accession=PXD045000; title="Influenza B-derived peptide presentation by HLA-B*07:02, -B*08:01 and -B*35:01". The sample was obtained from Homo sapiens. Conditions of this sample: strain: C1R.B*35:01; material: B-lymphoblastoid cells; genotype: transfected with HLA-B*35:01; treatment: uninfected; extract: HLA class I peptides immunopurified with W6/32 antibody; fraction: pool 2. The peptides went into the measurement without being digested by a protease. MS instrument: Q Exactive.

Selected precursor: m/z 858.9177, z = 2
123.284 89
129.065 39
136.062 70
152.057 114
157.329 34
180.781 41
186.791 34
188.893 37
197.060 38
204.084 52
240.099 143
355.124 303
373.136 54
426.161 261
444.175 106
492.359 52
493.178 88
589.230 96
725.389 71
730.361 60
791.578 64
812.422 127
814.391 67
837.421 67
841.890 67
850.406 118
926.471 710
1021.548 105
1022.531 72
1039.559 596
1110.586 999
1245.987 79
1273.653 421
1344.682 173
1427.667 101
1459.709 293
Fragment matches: y6 725.389, y7 +S 812.422, y8 +N 926.471, y9 +I 1039.559, y10 +A 1110.586, y11 +Y 1273.653, y12 +A 1344.682, y13 +D 1459.709, y13^2 730.361, b3 +EQD 373.136, b4 +A 444.175, b14^2 814.391, y9-H2O 1021.548, y9-NH3 1022.531, b2-H2O 240.099, b3-H2O 355.124, b4-H2O 426.161, b5-H2O 589.230, precursor-NH3^2 850.406
Interpretation: EQDAYAINSYTRSKA [very high]
Theoretical neutral mass: 1715.8115 Da; Precursor mass error: +5.5 ppm; Share of listed intensity explained: 82%; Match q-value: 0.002; Source protein: Acetyl-CoA acetyltransferase, mitochondrial (ACAT1, P24752); Residues: 210-224; Taxon: Homo sapiens; Measured neutral mass: 1715.821 Da; Order not shown by the fragments: E1-Q2, Y10-K14